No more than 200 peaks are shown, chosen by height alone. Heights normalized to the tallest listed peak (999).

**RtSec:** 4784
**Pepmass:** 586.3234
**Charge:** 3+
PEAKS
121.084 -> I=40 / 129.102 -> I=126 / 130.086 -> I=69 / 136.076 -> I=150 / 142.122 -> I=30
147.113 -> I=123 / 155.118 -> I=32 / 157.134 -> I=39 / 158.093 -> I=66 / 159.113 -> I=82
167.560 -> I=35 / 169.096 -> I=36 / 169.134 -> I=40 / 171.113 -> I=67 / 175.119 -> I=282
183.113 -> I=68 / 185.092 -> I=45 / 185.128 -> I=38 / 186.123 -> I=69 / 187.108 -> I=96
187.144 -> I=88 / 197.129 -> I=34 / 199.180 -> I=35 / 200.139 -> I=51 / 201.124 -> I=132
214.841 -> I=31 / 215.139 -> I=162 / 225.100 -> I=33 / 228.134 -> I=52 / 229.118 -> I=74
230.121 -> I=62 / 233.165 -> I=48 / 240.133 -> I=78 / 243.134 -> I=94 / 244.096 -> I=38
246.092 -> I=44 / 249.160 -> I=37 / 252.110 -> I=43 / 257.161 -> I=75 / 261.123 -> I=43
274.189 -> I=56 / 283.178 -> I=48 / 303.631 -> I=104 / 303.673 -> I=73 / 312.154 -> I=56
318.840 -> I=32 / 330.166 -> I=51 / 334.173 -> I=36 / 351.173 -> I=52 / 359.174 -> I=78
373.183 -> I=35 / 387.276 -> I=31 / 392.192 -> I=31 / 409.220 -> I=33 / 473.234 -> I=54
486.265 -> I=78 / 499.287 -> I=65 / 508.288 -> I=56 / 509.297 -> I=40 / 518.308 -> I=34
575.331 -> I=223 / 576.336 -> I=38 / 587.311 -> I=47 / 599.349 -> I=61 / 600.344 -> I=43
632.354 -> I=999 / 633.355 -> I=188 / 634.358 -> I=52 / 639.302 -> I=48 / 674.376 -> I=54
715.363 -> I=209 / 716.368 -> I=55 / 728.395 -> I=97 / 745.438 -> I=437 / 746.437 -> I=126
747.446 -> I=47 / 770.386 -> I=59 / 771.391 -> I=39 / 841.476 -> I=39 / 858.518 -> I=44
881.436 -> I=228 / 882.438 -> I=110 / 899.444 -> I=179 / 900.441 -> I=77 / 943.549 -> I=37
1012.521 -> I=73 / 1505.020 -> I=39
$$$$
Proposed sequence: LEAK(cam)TDPSILGGMIVR
Conf.: medium
Next best: (cam)-LEAKTDPSILGGMIVR, very low
Observed mass: 1755.948 Da
Ions assigned under the best match: 158.093 is y1-NH3, 171.113 is internal-LG, 175.119 is y1, 183.113 is internal-SI-H2O, 185.092 is internal-PS, 201.124 is internal-SI, 215.139 is a2, 228.134 is internal-LGG, 243.134 is b2, 246.092 is internal-GGM, 257.161 is y2-NH3, 274.189 is y2, 359.174 is internal-LGGM, 387.276 is y3, 473.234 is internal-AK(cam)TD, 499.287 is b4, 518.308 is y4, 575.331 is y5, 576.336 is y5 M+1, 600.344 is b5, 632.354 is y6, 633.355 is y6 M+1, 634.358 is y6 M+2, 715.363 is b6, 716.368 is b6 M+1, 745.438 is y7, 746.437 is y7 M+1, 747.446 is y7 M+2, 858.518 is y8, 881.436 is b8-H2O, 882.438 is b8-H2O M+1, 899.444 is b8, 900.441 is b8 M+1, 1012.521 is b9

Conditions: The study covers Caenorhabditis elegans and Homo sapiens. The peptides result from digestion with trypsin. These are HCD spectra acquired on Q Exactive HF.